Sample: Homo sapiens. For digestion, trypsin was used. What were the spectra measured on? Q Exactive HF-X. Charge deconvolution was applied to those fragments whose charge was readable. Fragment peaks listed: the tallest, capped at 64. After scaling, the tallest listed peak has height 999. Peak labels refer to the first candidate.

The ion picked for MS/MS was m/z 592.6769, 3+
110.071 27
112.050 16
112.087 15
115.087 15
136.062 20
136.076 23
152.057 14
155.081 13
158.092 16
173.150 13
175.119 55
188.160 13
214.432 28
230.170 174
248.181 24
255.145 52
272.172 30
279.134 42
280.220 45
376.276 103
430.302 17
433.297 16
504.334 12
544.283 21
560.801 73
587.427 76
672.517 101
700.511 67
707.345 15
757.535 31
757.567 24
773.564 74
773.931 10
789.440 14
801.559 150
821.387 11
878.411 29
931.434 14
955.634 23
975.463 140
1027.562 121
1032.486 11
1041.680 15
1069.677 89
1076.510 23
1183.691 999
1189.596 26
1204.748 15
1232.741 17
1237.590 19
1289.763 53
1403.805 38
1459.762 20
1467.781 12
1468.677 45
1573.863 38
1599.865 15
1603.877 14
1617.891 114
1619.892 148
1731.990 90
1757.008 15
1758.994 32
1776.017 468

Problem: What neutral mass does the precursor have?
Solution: Neutral mass = 3 × (m/z − 1.00728) = 1775.009 Da.

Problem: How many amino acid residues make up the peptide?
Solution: The peptide has 12 residues.

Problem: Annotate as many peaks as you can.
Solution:
mz,ion
112.09,R-17 immonium
136.08,Y immonium
158.09,y1-17
175.12,y1
230.17,cleaved tag
255.15,y2-17
272.17,y2
544.28,y5
587.43,b1
672.52,a2
700.51,b2
707.35,y6
773.56,a3
801.56,b3
821.39,y7
878.41,y8
955.63,b5
975.46,y9
1041.68,a6
1069.68,b6
1076.51,y10
1189.60,y11
1204.75,a7
1232.74,b7
1289.76,b8
1403.81,b9
1776.02,precursor

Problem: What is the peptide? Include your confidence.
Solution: [TMT6plex]-K[TMT6plex]ITPGNYGNTPR
Confidence: 99%